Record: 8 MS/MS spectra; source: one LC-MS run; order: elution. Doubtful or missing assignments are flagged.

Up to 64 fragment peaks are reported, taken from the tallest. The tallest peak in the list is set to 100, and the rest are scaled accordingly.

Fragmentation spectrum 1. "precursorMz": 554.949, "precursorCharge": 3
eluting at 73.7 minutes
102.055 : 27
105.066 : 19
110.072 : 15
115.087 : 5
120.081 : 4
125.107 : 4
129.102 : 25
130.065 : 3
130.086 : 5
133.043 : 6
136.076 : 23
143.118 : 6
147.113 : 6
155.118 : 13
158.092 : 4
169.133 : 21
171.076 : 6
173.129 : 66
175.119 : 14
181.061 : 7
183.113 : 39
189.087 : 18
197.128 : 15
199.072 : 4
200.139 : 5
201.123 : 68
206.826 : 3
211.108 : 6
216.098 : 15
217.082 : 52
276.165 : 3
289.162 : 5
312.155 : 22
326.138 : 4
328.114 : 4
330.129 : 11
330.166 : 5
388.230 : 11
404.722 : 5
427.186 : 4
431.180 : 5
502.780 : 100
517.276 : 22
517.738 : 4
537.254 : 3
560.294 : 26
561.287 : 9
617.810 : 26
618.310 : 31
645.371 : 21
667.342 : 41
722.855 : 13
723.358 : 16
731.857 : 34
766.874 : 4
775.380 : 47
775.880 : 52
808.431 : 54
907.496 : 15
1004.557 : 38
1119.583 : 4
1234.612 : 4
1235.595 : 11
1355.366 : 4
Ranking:
1. LSEVDDPVYKEVNR - 99%
Monoisotopic mass: 1661.8261 Da
Backbone bonds with an ion: 13 of 13
Protein's organism: Mus musculus
Assigned peaks:
102.055 : 27 (Imm-E)
105.066 : 19 (n/a)
110.072 : 15 (n/a)
115.087 : 5 (n/a)
120.081 : 4 (n/a)
125.107 : 4 (n/a)
129.102 : 25 (n/a)
130.065 : 3 (n/a)
130.086 : 5 (n/a)
133.043 : 6 (n/a)
136.076 : 23 (Imm-Y)
143.118 : 6 (n/a)
147.113 : 6 (n/a)
155.118 : 13 (n/a)
158.092 : 4 (y1-NH3)
169.133 : 21 (int PV-CO)
171.076 : 6 (n/a)
173.129 : 66 (a2)
175.119 : 14 (y1)
181.061 : 7 (n/a)
183.113 : 39 (b2-H2O)
189.087 : 18 (int SE-CO)
197.128 : 15 (int PV)
199.072 : 4 (int SE-H2O)
200.139 : 5 (n/a)
201.123 : 68 (b2)
206.826 : 3 (n/a)
211.108 : 6 (n/a)
216.098 : 15 (n/a)
217.082 : 52 (int SE)
276.165 : 3 (n/a)
289.162 : 5 (y2)
312.155 : 22 (b3-H2O)
326.138 : 4 (n/a)
328.114 : 4 (int DDP)
330.129 : 11 (int VDD)
330.166 : 5 (b3)
388.230 : 11 (y3)
404.722 : 5 (y6^2)
427.186 : 4 (int VDDP)
431.180 : 5 (int SEVD)
502.780 : 100 (y8^2)
517.276 : 22 (y4)
517.738 : 4 (n/a)
537.254 : 3 (n/a)
560.294 : 26 (y9^2)
561.287 : 9 (n/a)
617.810 : 26 (y10^2)
618.310 : 31 (y10^2 iso1)
645.371 : 21 (y5)
667.342 : 41 (y11^2)
722.855 : 13 (y12-H2O^2)
723.358 : 16 (y12-NH3^2)
731.857 : 34 (y12^2)
766.874 : 4 (y13-NH3^2)
775.380 : 47 (y13^2)
775.880 : 52 (y13^2 iso1)
808.431 : 54 (y6)
907.496 : 15 (y7)
1004.557 : 38 (y8)
1119.583 : 4 (y9)
1234.612 : 4 (y10)
1235.595 : 11 (n/a)
1355.366 : 4 (n/a)

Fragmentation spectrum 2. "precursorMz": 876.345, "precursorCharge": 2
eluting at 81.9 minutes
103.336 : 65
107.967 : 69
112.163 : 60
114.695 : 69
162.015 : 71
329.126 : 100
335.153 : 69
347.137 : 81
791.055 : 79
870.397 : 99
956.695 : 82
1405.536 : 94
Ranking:
1. C(cam)SVC(cam)SC(cam)QTGFVMC(cam)R - 60%
Assigned peaks:
103.336 : 65 (n/a)
107.967 : 69 (n/a)
112.163 : 60 (n/a)
114.695 : 69 (n/a)
162.015 : 71 (n/a)
329.126 : 100 (b3-H2O)
335.153 : 69 (y2)
347.137 : 81 (b3)
791.055 : 79 (n/a)
870.397 : 99 (y7)
956.695 : 82 (n/a)
1405.536 : 94 (y11)

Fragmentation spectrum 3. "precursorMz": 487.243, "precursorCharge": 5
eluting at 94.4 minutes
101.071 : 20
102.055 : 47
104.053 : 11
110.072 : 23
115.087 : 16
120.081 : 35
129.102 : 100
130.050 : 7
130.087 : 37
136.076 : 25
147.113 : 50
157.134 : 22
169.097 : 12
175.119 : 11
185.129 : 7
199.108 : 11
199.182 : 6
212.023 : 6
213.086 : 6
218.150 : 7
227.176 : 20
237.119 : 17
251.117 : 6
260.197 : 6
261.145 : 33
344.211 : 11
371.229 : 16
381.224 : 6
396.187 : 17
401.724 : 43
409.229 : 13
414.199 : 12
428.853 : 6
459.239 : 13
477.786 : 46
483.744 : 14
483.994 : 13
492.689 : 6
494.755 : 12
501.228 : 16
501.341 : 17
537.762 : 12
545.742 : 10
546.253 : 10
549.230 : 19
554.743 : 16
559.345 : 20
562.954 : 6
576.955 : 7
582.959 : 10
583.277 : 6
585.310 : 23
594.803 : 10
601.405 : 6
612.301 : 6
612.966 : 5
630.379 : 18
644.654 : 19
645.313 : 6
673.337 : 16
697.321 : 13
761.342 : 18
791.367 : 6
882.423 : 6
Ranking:
1. TPNTSPAELKDMVEKHSDFASK - 90%
Monoisotopic mass: 2431.1689 Da
Backbone bonds with an ion: 8 of 21
Protein's organism: Mus musculus
Assigned peaks:
101.071 : 20 (n/a)
102.055 : 47 (Imm-E)
104.053 : 11 (Imm-M)
110.072 : 23 (Imm-H)
115.087 : 16 (n/a)
120.081 : 35 (Imm-F)
129.102 : 100 (y1-H2O)
130.050 : 7 (n/a)
130.087 : 37 (y1-NH3)
136.076 : 25 (n/a)
147.113 : 50 (y1)
157.134 : 22 (n/a)
169.097 : 12 (n/a)
175.119 : 11 (n/a)
185.129 : 7 (n/a)
199.108 : 11 (b2)
199.182 : 6 (n/a)
212.023 : 6 (n/a)
213.086 : 6 (n/a)
218.150 : 7 (n/a)
227.176 : 20 (n/a)
237.119 : 17 (n/a)
251.117 : 6 (n/a)
260.197 : 6 (n/a)
261.145 : 33 (n/a)
344.211 : 11 (n/a)
371.229 : 16 (int ELK)
381.224 : 6 (n/a)
396.187 : 17 (y7^2)
401.724 : 43 (n/a)
409.229 : 13 (n/a)
414.199 : 12 (b4)
428.853 : 6 (n/a)
459.239 : 13 (n/a)
477.786 : 46 (n/a)
483.744 : 14 (n/a)
483.994 : 13 (n/a)
492.689 : 6 (n/a)
494.755 : 12 (n/a)
501.228 : 16 (b5)
501.341 : 17 (n/a)
537.762 : 12 (n/a)
545.742 : 10 (n/a)
546.253 : 10 (n/a)
549.230 : 19 (n/a)
554.743 : 16 (n/a)
559.345 : 20 (n/a)
562.954 : 6 (n/a)
576.955 : 7 (n/a)
582.959 : 10 (n/a)
583.277 : 6 (n/a)
585.310 : 23 (n/a)
594.803 : 10 (n/a)
601.405 : 6 (n/a)
612.301 : 6 (y16^3)
612.966 : 5 (n/a)
630.379 : 18 (n/a)
644.654 : 19 (y17^3)
645.313 : 6 (n/a)
673.337 : 16 (n/a)
697.321 : 13 (y12^2)
761.342 : 18 (n/a)
791.367 : 6 (y7)
882.423 : 6 (y15^2)

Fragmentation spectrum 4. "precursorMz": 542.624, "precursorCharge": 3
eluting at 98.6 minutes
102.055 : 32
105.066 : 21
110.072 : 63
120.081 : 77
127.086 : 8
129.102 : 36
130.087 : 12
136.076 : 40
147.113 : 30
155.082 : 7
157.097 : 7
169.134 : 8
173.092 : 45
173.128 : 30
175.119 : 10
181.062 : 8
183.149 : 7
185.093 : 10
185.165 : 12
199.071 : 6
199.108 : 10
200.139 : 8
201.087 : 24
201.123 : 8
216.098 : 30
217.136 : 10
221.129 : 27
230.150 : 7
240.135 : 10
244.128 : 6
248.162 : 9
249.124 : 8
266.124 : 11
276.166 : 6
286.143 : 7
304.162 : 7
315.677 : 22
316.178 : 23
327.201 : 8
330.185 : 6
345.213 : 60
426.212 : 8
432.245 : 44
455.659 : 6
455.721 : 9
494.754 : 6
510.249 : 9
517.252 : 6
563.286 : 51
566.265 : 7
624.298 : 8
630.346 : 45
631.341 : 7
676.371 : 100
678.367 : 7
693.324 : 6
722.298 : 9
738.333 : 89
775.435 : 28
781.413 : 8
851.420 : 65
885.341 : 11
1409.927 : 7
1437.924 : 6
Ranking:
1. HQLMGGNLVIMSPTK - 99%
Monoisotopic mass: 1624.8429 Da
Backbone bonds with an ion: 11 of 14
Protein's organism: Mus musculus
Assigned peaks:
102.055 : 32 (n/a)
105.066 : 21 (n/a)
110.072 : 63 (Imm-H)
120.081 : 77 (n/a)
127.086 : 8 (n/a)
129.102 : 36 (y1-H2O)
130.087 : 12 (y1-NH3)
136.076 : 40 (n/a)
147.113 : 30 (y1)
155.082 : 7 (n/a)
157.097 : 7 (int SP-CO)
169.134 : 8 (n/a)
173.092 : 45 (n/a)
173.128 : 30 (n/a)
175.119 : 10 (n/a)
181.062 : 8 (n/a)
183.149 : 7 (n/a)
185.093 : 10 (int SP)
185.165 : 12 (n/a)
199.071 : 6 (n/a)
199.108 : 10 (int PT)
200.139 : 8 (n/a)
201.087 : 24 (n/a)
201.123 : 8 (n/a)
216.098 : 30 (n/a)
217.136 : 10 (n/a)
221.129 : 27 (n/a)
230.150 : 7 (y2-H2O)
240.135 : 10 (n/a)
244.128 : 6 (n/a)
248.162 : 9 (y2)
249.124 : 8 (n/a)
266.124 : 11 (b2)
276.166 : 6 (n/a)
286.143 : 7 (n/a)
304.162 : 7 (n/a)
315.677 : 22 (n/a)
316.178 : 23 (n/a)
327.201 : 8 (y3-H2O)
330.185 : 6 (n/a)
345.213 : 60 (y3)
426.212 : 8 (b8^2)
432.245 : 44 (y4)
455.659 : 6 (n/a)
455.721 : 9 (n/a)
494.754 : 6 (n/a)
510.249 : 9 (b4)
517.252 : 6 (n/a)
563.286 : 51 (y5)
566.265 : 7 (n/a)
624.298 : 8 (b6)
630.346 : 45 (n/a)
631.341 : 7 (n/a)
676.371 : 100 (y6)
678.367 : 7 (n/a)
693.324 : 6 (n/a)
722.298 : 9 (n/a)
738.333 : 89 (b7)
775.435 : 28 (y7)
781.413 : 8 (n/a)
851.420 : 65 (b8)
885.341 : 11 (n/a)
1409.927 : 7 (n/a)
1437.924 : 6 (n/a)

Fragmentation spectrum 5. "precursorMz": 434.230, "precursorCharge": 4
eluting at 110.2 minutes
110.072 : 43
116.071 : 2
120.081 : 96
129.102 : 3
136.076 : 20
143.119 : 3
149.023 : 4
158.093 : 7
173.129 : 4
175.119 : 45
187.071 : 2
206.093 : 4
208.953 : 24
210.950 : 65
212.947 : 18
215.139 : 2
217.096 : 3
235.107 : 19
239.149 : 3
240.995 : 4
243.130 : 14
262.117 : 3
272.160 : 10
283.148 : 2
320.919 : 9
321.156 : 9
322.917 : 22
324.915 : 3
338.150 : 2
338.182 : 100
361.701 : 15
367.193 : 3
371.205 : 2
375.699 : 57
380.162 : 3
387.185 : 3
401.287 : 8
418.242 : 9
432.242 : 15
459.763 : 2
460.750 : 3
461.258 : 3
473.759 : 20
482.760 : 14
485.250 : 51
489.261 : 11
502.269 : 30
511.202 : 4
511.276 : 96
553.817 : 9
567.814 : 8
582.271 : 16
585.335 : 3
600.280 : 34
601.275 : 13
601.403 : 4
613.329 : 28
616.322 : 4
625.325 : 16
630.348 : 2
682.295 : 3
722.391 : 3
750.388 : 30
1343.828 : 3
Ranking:
1. VRDIEHLTGLDFYR - 99%
Monoisotopic mass: 1732.8897 Da
Backbone bonds with an ion: 10 of 13
Protein's organism: Mus musculus
Assigned peaks:
110.072 : 43 (Imm-H)
116.071 : 2 (n/a)
120.081 : 96 (b2-NH3^2)
129.102 : 3 (n/a)
136.076 : 20 (Imm-Y)
143.119 : 3 (n/a)
149.023 : 4 (n/a)
158.093 : 7 (y1-NH3)
173.129 : 4 (n/a)
175.119 : 45 (y1)
187.071 : 2 (n/a)
206.093 : 4 (n/a)
208.953 : 24 (n/a)
210.950 : 65 (n/a)
212.947 : 18 (n/a)
215.139 : 2 (int LT)
217.096 : 3 (n/a)
235.107 : 19 (n/a)
239.149 : 3 (b2-NH3)
240.995 : 4 (n/a)
243.130 : 14 (y3^2)
262.117 : 3 (n/a)
272.160 : 10 (int LTG)
283.148 : 2 (n/a)
320.919 : 9 (n/a)
321.156 : 9 (y2-NH3)
322.917 : 22 (n/a)
324.915 : 3 (n/a)
338.150 : 2 (n/a)
338.182 : 100 (y2)
361.701 : 15 (n/a)
367.193 : 3 (n/a)
371.205 : 2 (b3)
375.699 : 57 (b6^2)
380.162 : 3 (n/a)
387.185 : 3 (int TGLD)
401.287 : 8 (n/a)
418.242 : 9 (n/a)
432.242 : 15 (b7^2)
459.763 : 2 (n/a)
460.750 : 3 (n/a)
461.258 : 3 (n/a)
473.759 : 20 (b8-H2O^2)
482.760 : 14 (b8^2)
485.250 : 51 (y3)
489.261 : 11 (n/a)
502.269 : 30 (b9-H2O^2)
511.202 : 4 (n/a)
511.276 : 96 (b9^2)
553.817 : 9 (n/a)
567.814 : 8 (b10^2)
582.271 : 16 (y4-H2O)
585.335 : 3 (a5)
600.280 : 34 (y4)
601.275 : 13 (n/a)
601.403 : 4 (n/a)
613.329 : 28 (b5)
616.322 : 4 (b11-H2O^2)
625.325 : 16 (b11^2)
630.348 : 2 (n/a)
682.295 : 3 (n/a)
722.391 : 3 (a6)
750.388 : 30 (b6)
1343.828 : 3 (n/a)

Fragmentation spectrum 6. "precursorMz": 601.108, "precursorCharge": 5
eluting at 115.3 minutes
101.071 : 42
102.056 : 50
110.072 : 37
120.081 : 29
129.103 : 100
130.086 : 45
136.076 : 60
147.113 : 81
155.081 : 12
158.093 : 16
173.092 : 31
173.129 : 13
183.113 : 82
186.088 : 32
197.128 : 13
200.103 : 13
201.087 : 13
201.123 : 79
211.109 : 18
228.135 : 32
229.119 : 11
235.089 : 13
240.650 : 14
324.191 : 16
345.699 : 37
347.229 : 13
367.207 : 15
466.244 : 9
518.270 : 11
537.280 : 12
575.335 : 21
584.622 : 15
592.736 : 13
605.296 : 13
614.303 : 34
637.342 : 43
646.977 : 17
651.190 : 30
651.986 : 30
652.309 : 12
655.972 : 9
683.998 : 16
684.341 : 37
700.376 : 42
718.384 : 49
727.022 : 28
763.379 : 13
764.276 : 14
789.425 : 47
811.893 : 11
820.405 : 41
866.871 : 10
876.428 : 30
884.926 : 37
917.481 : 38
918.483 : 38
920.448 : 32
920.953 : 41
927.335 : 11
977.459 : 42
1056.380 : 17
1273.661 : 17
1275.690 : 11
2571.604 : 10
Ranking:
1. EVLGHSIAQLNAENDHPFYYKIDTVK - 90%
Monoisotopic mass: 3000.4981 Da
Backbone bonds with an ion: 10 of 25
Protein's organism: Mus musculus
Assigned peaks:
101.071 : 42 (Imm-Q)
102.056 : 50 (a1)
110.072 : 37 (Imm-H)
120.081 : 29 (Imm-F)
129.103 : 100 (y1-H2O)
130.086 : 45 (y1-NH3)
136.076 : 60 (Imm-Y)
147.113 : 81 (y1)
155.081 : 12 (n/a)
158.093 : 16 (int NA-CO)
173.092 : 31 (int AE-CO)
173.129 : 13 (n/a)
183.113 : 82 (n/a)
186.088 : 32 (int NA)
197.128 : 13 (n/a)
200.103 : 13 (int AQ)
201.087 : 13 (int AE)
201.123 : 79 (a2)
211.109 : 18 (b2-H2O)
228.135 : 32 (int LN)
229.119 : 11 (b2)
235.089 : 13 (n/a)
240.650 : 14 (n/a)
324.191 : 16 (b3-H2O)
345.699 : 37 (n/a)
347.229 : 13 (y3)
367.207 : 15 (n/a)
466.244 : 9 (n/a)
518.270 : 11 (b5-H2O)
537.280 : 12 (n/a)
575.335 : 21 (y5)
584.622 : 15 (n/a)
592.736 : 13 (n/a)
605.296 : 13 (b6-H2O)
614.303 : 34 (n/a)
637.342 : 43 (y10^2)
646.977 : 17 (n/a)
651.190 : 30 (n/a)
651.986 : 30 (y16^3)
652.309 : 12 (n/a)
655.972 : 9 (n/a)
683.998 : 16 (n/a)
684.341 : 37 (n/a)
700.376 : 42 (n/a)
718.384 : 49 (b7-H2O)
727.022 : 28 (n/a)
763.379 : 13 (y12^2)
764.276 : 14 (n/a)
789.425 : 47 (b8-H2O)
811.893 : 11 (y13-NH3^2)
820.405 : 41 (y13^2)
866.871 : 10 (n/a)
876.428 : 30 (y14-NH3^2)
884.926 : 37 (y14^2)
917.481 : 38 (b9-H2O)
918.483 : 38 (b9-NH3)
920.448 : 32 (y15^2)
920.953 : 41 (y15^2 iso1)
927.335 : 11 (n/a)
977.459 : 42 (y16^2)
1056.380 : 17 (n/a)
1273.661 : 17 (y10)
1275.690 : 11 (n/a)
2571.604 : 10 (n/a)

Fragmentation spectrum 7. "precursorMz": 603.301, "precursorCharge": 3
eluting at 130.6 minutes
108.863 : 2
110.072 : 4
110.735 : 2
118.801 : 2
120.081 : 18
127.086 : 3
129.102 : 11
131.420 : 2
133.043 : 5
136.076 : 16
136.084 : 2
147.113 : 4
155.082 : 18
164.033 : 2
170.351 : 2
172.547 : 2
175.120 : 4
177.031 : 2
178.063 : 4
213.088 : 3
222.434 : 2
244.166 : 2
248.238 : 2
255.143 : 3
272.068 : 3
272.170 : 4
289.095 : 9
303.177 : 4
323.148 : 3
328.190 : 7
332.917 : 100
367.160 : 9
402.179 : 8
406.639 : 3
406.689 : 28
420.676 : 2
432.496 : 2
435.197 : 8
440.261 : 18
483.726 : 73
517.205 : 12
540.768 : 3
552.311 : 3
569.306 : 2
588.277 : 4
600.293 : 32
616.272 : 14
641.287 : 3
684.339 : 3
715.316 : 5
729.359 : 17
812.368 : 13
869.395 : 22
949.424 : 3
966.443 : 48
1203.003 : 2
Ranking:
1. C(cam)QLDVLLPGPDC(cam)PAPR - 99%
Monoisotopic mass: 1806.8757 Da
Backbone bonds with an ion: 13 of 15
Protein's organism: Mus musculus
Assigned peaks:
108.863 : 2 (n/a)
110.072 : 4 (n/a)
110.735 : 2 (n/a)
118.801 : 2 (n/a)
120.081 : 18 (n/a)
127.086 : 3 (int PG-CO)
129.102 : 11 (n/a)
131.420 : 2 (n/a)
133.043 : 5 (a1)
136.076 : 16 (n/a)
136.084 : 2 (n/a)
147.113 : 4 (n/a)
155.082 : 18 (int PG)
164.033 : 2 (n/a)
170.351 : 2 (n/a)
172.547 : 2 (n/a)
175.120 : 4 (y1)
177.031 : 2 (n/a)
178.063 : 4 (n/a)
213.088 : 3 (int PD)
222.434 : 2 (n/a)
244.166 : 2 (n/a)
248.238 : 2 (n/a)
255.143 : 3 (y2-NH3)
272.068 : 3 (b2-NH3)
272.170 : 4 (y2)
289.095 : 9 (b2)
303.177 : 4 (n/a)
323.148 : 3 (n/a)
328.190 : 7 (n/a)
332.917 : 100 (n/a)
367.160 : 9 (int PGPD)
402.179 : 8 (b3)
406.639 : 3 (n/a)
406.689 : 28 (y7^2)
420.676 : 2 (n/a)
432.496 : 2 (n/a)
435.197 : 8 (y8^2)
440.261 : 18 (y4)
483.726 : 73 (y9^2)
517.205 : 12 (b4)
540.768 : 3 (n/a)
552.311 : 3 (n/a)
569.306 : 2 (n/a)
588.277 : 4 (a5)
600.293 : 32 (y5)
616.272 : 14 (b5)
641.287 : 3 (n/a)
684.339 : 3 (n/a)
715.316 : 5 (y6)
729.359 : 17 (b6)
812.368 : 13 (y7)
869.395 : 22 (y8)
949.424 : 3 (y9-NH3)
966.443 : 48 (y9)
1203.003 : 2 (n/a)

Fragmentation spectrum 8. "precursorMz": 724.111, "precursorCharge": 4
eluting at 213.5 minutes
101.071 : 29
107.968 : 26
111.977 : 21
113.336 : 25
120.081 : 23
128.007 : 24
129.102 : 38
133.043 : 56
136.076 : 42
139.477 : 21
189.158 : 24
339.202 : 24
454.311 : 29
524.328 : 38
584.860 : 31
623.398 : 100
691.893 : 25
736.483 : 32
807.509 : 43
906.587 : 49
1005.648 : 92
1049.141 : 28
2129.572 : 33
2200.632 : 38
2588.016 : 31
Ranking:
1. SSC(cam)DVTDKWLEGMESYVVAIVIVHR - 90%
Monoisotopic mass: 2892.4150 Da
Backbone bonds with an ion: 7 of 24
Assigned peaks:
101.071 : 29 (n/a)
107.968 : 26 (n/a)
111.977 : 21 (n/a)
113.336 : 25 (n/a)
120.081 : 23 (n/a)
128.007 : 24 (n/a)
129.102 : 38 (n/a)
133.043 : 56 (Imm-C(cam))
136.076 : 42 (Imm-Y)
139.477 : 21 (n/a)
189.158 : 24 (n/a)
339.202 : 24 (n/a)
454.311 : 29 (n/a)
524.328 : 38 (y4)
584.860 : 31 (y10^2)
623.398 : 100 (y5)
691.893 : 25 (n/a)
736.483 : 32 (y6)
807.509 : 43 (y7)
906.587 : 49 (y8)
1005.648 : 92 (y9)
1049.141 : 28 (n/a)
2129.572 : 33 (n/a)
2200.632 : 38 (n/a)
2588.016 : 31 (n/a)

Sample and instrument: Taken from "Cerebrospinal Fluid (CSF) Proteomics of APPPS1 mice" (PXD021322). The sample comes from Mus musculus. The study explores proteome changes in the cerebrospinal fluid of APPPS1 transgenic mice, a model of β-amyloidosis, across age and disease. The aim is to relate cerebrospinal fluid protein changes to disease-state microglia signatures. The sample: material: cerebrospinal fluid; time: adult. The enzyme used for digestion was trypsin. The instrument was Q Exactive, and the fragmentation method was HCD.